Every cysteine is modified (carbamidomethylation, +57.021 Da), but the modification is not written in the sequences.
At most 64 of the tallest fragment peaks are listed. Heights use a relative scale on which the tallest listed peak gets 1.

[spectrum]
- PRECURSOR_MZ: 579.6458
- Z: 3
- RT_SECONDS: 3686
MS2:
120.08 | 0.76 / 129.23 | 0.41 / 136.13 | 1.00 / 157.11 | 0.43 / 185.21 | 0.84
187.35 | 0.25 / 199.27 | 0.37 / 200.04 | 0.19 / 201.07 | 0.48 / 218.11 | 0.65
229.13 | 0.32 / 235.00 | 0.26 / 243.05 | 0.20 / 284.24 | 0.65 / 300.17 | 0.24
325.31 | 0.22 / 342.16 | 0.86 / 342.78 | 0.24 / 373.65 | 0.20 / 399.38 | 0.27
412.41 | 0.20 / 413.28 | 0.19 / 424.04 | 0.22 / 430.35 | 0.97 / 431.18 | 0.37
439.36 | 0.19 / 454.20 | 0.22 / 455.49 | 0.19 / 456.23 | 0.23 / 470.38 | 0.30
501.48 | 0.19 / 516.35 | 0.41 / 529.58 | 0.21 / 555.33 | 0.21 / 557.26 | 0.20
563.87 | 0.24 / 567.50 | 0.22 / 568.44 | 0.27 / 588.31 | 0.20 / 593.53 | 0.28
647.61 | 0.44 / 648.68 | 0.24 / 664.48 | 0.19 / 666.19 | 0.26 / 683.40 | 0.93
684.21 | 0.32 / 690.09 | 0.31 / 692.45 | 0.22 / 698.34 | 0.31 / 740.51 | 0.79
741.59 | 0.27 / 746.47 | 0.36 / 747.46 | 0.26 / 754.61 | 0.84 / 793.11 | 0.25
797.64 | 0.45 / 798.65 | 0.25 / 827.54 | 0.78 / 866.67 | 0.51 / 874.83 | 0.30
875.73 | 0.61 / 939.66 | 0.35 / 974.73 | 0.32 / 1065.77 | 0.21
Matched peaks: 218.11 -> y2 | 430.35 -> y4 | 593.53 -> y5 | 740.51 -> y6 | 827.54 -> y7 | 470.38 -> b4 | 683.40 -> b6 | 797.64 -> b7 | 399.38 -> b7 2+ | 456.23 -> b8 2+ | 129.23 -> y1-H2O | 412.41 -> y4-H2O | 568.44 -> y10-H2O 2+ | 567.50 -> b5-NH3 | 120.08 -> imm F | 136.13 -> imm Y | 431.18 -> y4 13C | 684.21 -> b6 13C | 741.59 -> y6 13C | 798.65 -> b7 13C
Best match: KVLENVNLSFYPDAK - confident, 99%
Modifications: none; Calculated mass: 1735.9145 Da; Mass error: +0.6 ppm; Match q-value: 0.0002; Source protein: Energy-dependent translational throttle protein EttA (ettA, A0A1S1P0Y7); Location: 21-35; Taxon: Methylorubrum extorquens; Precursor neutral mass: 1735.916 Da

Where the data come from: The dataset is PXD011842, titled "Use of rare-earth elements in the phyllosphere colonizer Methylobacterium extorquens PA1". Sample origin: Methylorubrum extorquens PA1. Experimental condition: strain: PA1; material: bacterial cells. The proteins had been digested by trypsin. The fragmentation method was HCD, and the measurements were made on Orbitrap Fusion. Expect fragment mass errors of up to 0.5 m/z.